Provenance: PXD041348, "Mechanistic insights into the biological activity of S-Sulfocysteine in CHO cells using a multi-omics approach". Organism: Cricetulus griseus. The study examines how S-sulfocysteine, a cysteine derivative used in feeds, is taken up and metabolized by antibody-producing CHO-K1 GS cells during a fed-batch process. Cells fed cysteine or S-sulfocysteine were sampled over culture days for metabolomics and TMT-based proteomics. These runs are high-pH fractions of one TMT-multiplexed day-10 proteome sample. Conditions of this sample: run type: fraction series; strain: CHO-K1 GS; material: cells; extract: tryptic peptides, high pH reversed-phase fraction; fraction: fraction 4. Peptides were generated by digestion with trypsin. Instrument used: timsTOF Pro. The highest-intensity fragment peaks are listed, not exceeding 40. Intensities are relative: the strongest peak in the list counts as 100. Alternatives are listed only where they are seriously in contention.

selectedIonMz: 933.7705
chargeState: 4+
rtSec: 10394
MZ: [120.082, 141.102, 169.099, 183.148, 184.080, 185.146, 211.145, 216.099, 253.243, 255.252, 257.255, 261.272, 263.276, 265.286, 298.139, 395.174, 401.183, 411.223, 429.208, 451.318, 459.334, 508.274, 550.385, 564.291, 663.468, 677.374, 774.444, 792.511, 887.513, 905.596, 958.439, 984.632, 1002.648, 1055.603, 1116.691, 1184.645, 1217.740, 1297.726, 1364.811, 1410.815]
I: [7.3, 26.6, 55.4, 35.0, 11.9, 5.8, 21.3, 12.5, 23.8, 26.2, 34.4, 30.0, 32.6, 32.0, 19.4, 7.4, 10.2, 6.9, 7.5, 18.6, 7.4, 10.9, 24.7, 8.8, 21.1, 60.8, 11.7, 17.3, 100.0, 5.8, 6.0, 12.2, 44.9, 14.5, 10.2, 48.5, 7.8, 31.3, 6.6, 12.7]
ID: (tmtpro)-DGSIPLPAEILAGGC(cam)AGGSQVIFTNPLEIVK(tmtpro) (confidence 99%)
Molecular formula: C155[13C]14H277N37[15N]4O50S | Calculated monoisotopic mass: 3731.0465 Da | Mass error: +1.7 ppm | Share of listed intensity explained: 63% | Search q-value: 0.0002 | Order taken from the database: D1-S3, P5-L6, P7-A8, A12-I22
Annotation: F immonium 120.082, int IP-CO 183.148, int IP 211.145, int SQ 216.099, int PAE 298.139, int LPAE 411.223, y1 451.318, int PLPAE 508.274, y2 550.385, b3 564.291, y3 663.468, b4 677.374, y4 792.511, b6 887.513, y5 905.596, y6-H2O 984.632, y6 1002.648, b8 1055.603, y7 1116.691, b9 1184.645, y8 1217.740, b10 1297.726, y9 1364.811, b11 1410.815